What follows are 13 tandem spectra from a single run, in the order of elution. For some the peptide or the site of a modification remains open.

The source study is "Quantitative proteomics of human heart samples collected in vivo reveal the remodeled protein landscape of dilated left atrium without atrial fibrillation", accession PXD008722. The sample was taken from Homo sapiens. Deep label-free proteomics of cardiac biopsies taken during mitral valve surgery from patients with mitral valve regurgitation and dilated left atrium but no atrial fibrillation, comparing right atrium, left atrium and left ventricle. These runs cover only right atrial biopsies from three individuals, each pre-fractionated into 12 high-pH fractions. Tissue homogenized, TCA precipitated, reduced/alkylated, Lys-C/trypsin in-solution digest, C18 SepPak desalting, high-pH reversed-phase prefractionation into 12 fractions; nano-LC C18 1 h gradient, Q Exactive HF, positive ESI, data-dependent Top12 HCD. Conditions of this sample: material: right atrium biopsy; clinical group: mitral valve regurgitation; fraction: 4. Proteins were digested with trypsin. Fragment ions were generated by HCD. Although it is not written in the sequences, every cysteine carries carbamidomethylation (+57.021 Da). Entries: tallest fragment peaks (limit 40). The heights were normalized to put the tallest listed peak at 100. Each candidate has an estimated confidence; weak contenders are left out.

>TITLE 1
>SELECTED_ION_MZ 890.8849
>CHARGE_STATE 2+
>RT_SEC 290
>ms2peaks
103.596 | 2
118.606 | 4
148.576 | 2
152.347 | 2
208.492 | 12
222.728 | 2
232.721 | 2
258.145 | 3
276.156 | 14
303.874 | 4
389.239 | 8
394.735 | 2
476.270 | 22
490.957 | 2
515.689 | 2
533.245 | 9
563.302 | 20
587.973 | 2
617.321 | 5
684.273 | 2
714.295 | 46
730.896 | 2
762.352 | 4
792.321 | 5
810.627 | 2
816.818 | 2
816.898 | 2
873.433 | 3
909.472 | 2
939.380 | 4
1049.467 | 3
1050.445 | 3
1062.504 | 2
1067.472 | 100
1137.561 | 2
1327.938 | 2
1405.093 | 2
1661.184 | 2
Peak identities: no assignments
Proposed peptides: unidentified

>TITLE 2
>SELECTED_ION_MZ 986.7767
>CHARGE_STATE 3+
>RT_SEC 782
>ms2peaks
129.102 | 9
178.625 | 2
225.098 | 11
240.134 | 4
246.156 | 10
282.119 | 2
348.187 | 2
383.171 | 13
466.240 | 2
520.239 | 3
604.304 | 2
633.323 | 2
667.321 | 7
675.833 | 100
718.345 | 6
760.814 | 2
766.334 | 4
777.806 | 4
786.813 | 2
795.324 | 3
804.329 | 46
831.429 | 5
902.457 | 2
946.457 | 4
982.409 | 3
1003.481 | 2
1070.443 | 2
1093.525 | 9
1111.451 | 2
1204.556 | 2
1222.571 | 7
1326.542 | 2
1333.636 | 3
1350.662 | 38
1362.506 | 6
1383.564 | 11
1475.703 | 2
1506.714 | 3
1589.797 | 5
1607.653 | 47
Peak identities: no assignments
Proposed peptides: unassigned

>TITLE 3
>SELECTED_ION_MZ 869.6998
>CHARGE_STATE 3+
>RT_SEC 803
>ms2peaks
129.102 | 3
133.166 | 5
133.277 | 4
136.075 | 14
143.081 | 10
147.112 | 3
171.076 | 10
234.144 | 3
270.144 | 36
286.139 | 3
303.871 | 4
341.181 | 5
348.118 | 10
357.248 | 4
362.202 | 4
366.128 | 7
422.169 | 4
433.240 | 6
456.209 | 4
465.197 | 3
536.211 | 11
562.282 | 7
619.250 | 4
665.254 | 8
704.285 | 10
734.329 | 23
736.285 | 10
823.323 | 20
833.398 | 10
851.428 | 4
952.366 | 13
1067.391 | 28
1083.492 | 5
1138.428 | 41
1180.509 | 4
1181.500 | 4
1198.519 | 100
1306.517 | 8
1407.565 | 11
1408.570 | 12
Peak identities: no assignments
Proposed peptides: unknown

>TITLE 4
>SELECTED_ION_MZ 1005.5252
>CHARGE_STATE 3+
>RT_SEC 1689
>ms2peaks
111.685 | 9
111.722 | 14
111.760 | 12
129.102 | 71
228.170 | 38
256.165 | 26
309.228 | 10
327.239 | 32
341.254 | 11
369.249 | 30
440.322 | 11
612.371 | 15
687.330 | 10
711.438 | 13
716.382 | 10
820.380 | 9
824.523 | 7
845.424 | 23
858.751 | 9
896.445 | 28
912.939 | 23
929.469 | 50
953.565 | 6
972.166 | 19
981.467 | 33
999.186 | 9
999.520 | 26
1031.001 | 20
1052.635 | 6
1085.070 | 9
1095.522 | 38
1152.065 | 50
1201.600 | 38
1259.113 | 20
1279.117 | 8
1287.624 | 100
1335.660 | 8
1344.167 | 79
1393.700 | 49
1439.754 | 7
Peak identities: no assignments
Proposed peptides: not identified

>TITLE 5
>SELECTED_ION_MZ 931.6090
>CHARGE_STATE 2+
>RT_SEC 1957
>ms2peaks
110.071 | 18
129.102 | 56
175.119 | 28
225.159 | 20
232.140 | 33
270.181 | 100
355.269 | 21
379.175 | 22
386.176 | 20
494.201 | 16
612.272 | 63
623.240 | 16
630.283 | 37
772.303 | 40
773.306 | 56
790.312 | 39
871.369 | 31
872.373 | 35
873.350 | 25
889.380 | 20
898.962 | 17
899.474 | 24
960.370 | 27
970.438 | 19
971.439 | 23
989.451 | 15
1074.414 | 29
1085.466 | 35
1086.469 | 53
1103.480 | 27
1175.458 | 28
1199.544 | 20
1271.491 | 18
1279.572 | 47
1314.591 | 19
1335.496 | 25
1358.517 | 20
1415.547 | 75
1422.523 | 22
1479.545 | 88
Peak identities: no assignments
Proposed peptides: unassigned
Part of the spectrum fits: VGLIGSCTNSSYEDM[+15.9949]GR [z=2] - 175.119 y1; 232.140 y2; 270.181 b3; 379.175 y3; 494.201 y4; 960.370 y8; 1074.414 y9; 1175.458 y10; 1335.496 y11; 1422.523 y12; 1479.545 y13

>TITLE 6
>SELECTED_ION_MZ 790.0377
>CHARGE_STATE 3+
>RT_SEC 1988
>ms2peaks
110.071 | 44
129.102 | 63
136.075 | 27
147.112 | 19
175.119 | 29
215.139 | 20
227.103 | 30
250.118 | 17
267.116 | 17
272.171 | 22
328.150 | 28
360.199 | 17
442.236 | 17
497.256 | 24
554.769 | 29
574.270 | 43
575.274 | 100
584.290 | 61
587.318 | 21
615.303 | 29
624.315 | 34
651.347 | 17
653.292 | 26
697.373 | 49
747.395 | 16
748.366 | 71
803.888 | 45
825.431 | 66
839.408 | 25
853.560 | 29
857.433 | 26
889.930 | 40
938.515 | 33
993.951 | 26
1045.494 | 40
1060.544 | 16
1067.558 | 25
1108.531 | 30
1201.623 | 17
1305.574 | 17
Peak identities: no assignments
Proposed peptides: no peptide assigned

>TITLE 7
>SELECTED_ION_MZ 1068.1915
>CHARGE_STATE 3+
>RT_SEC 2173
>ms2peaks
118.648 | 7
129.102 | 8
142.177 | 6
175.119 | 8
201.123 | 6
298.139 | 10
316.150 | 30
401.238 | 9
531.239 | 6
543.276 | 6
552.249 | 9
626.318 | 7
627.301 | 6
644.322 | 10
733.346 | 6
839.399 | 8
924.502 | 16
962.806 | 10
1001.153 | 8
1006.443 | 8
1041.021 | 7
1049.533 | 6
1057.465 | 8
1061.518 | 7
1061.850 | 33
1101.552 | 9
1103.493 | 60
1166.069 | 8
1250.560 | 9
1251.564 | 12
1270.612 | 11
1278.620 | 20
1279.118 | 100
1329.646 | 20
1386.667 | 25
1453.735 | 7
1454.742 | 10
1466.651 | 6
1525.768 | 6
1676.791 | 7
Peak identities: no assignments
Proposed peptides: not identified

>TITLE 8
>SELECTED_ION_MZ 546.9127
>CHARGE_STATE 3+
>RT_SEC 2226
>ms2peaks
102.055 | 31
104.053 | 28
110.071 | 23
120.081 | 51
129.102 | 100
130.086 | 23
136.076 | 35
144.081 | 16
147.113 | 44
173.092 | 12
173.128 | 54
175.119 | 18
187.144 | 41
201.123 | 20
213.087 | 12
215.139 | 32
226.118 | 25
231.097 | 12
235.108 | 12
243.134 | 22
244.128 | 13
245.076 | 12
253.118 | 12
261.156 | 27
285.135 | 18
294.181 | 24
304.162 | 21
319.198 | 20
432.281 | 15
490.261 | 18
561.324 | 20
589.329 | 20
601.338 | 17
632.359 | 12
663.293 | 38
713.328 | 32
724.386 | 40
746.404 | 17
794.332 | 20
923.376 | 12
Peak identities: no assignments
Proposed peptides: none found

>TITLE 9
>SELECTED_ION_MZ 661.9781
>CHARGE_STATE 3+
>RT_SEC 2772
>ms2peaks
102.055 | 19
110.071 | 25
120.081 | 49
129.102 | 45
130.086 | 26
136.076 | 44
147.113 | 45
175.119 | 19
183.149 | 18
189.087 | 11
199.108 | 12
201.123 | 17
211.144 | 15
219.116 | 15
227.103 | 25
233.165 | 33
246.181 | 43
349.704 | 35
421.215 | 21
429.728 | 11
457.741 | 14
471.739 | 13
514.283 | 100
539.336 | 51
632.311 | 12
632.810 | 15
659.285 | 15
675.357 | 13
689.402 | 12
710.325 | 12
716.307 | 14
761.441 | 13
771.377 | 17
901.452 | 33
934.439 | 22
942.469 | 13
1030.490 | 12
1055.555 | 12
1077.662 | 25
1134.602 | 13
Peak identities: no assignments
Proposed peptides: unknown

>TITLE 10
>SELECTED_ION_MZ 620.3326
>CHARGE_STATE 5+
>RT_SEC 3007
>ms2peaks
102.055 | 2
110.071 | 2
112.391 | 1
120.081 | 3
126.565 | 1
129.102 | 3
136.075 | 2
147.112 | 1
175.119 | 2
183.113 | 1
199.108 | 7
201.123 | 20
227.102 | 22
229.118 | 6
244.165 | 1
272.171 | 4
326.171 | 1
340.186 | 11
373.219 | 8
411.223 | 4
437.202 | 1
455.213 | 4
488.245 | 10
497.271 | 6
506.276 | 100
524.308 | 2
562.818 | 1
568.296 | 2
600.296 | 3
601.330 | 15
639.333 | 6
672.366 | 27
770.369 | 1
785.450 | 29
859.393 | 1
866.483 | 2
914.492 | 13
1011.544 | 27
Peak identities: no assignments
Proposed peptides: no peptide assigned

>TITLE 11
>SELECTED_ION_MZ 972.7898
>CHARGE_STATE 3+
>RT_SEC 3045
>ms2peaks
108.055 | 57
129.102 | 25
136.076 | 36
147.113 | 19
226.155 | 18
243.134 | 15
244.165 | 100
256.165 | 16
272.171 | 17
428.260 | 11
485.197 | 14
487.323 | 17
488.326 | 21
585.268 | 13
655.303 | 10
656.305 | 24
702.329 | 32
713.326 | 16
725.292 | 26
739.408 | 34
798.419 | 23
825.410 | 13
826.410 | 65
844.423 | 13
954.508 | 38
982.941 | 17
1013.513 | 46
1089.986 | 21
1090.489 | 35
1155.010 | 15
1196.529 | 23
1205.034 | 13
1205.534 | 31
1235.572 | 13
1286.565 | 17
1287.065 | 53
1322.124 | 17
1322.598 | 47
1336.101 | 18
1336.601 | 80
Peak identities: no assignments
Proposed peptides: unknown

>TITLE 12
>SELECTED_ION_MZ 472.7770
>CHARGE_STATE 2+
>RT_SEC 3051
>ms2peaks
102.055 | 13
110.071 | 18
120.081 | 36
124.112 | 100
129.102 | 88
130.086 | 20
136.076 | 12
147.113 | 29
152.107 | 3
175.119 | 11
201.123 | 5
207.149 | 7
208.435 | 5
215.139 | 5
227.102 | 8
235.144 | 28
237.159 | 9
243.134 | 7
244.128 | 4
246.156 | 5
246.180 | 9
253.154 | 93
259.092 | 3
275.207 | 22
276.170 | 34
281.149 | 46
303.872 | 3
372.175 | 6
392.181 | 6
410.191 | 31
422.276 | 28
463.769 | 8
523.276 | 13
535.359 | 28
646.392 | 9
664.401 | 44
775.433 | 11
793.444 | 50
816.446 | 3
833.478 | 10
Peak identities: no assignments
Proposed peptides: unassigned

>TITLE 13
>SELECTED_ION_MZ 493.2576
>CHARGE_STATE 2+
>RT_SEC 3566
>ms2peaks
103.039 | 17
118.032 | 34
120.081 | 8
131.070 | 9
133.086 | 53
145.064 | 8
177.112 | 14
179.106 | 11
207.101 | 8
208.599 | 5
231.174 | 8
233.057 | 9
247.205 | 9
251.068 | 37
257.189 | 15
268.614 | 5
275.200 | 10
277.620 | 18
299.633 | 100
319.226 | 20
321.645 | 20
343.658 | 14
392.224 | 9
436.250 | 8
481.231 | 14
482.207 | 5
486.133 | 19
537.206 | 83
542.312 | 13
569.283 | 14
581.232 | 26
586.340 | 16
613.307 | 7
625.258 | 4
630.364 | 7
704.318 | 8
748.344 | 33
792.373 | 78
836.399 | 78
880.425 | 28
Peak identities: no assignments
Proposed peptides: unidentified